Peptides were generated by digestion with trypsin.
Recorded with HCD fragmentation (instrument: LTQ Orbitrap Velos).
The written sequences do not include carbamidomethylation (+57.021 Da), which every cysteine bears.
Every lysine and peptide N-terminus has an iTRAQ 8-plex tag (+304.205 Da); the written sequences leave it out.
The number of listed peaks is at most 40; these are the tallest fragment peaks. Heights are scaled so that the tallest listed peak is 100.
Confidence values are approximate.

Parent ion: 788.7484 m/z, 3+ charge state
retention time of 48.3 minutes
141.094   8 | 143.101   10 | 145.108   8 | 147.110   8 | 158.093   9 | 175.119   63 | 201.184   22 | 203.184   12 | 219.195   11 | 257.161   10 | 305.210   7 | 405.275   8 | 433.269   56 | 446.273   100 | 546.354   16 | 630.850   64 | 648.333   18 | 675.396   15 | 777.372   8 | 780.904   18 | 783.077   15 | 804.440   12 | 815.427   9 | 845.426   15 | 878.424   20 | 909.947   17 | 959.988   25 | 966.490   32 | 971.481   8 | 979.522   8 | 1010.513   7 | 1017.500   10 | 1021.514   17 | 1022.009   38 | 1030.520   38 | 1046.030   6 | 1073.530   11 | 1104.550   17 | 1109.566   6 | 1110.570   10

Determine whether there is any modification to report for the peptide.
The answer is no.

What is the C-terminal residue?
The residue is arginine (R).

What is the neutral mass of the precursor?
Neutral mass: 2363.223 Da; formula: (m/z − 1.00728) × 3.

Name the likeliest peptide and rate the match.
{"QLEEANDLLRTESDTAVR": "99%"}

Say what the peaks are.
y1-NH3 at 158.09 | y1 at 175.12 | y2-NH3 at 257.16 | cleaved tag at 305.21 | a1 at 405.28 | b1 at 433.27 | y4 at 446.27 | b2 at 546.35 | y11++ at 630.85 | y6 at 648.33 | b3 at 675.40 | y7 at 777.37 | y14++ at 780.90 | prec-NH3+++ at 783.08 | b4 at 804.44 | y15++ at 845.43 | y8 at 878.42 | y16++ at 909.95 | b14++ at 959.99 | y17++ at 966.49 | b15++ at 1010.51 | y9-NH3 at 1017.50 | b16++ at 1046.03 | b7 at 1104.55

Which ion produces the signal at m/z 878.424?
m/z: 878.424 | Ion: y8 | Description: the last 8 residues (TESDTAVR), charge 1+

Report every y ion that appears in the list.
y1, y4, y6, y7, y8, y11, y14, y15, y16 and y17.

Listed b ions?
b1, b2, b3, b4, b7, b14, b15 and b16.

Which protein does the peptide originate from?
Rho-associated protein kinase 1 (Rock1, Q63644, Rattus norvegicus), residues 546 to 563.